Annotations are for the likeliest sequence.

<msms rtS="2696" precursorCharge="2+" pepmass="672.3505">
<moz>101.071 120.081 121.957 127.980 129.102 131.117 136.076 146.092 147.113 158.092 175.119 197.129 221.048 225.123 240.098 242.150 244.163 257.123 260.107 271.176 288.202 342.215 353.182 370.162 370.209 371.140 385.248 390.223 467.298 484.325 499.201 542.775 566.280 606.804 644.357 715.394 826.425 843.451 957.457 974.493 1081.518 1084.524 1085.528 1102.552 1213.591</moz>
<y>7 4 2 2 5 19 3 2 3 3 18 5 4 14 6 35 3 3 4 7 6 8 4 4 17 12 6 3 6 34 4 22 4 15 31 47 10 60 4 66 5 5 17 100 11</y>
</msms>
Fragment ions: 175.119: y1, 288.202: y2, 484.325: y4, 644.357: y5, 715.394: y6, 843.451: y7, 974.493: y8, 1102.552: y9, 242.150: b2, 370.209: b3, 158.092: y1-NH3, 271.176: y2-NH3, 467.298: y4-NH3, 826.425: y7-NH3, 1085.528: y9-NH3, 1213.591: y10-NH3, 225.123: b2-NH3, 353.182: b3-NH3, 342.215: a3, 197.129: internal PV, 257.123: internal QQ, 260.107: internal QM, 101.071: imm Q
Call: LQQMQAC[+57.0215]PVLR
Conf.: 99%
Close rivals: none found
PTMs: carbamidomethylation on C7 | Molecular formula: C56H98N18O16S2 | Bonds covered: 8 of 10 | Taxon: Toxoplasma gondii | Measured neutral mass: 1342.686 Da | Order not shown by the fragments: L1-Q2, P8-V9

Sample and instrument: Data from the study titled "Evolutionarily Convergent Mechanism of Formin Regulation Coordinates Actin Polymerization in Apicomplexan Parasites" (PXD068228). Organism of origin: Toxoplasma gondii ME49. The study asks how formin 1 (FRM1) in Toxoplasma gondii is positioned at the parasite apex and regulated during the switch from intracellular replication to motility. Proteins bound to beads, likely co-purifying with FRM1, were identified by mass spectrometry; this revealed a complex with a protein methyltransferase. Conditions of this sample: strain: ME49; extract: in-gel tryptic digest. Enzyme used for proteolysis: trypsin. Data acquired on Orbitrap Eclipse.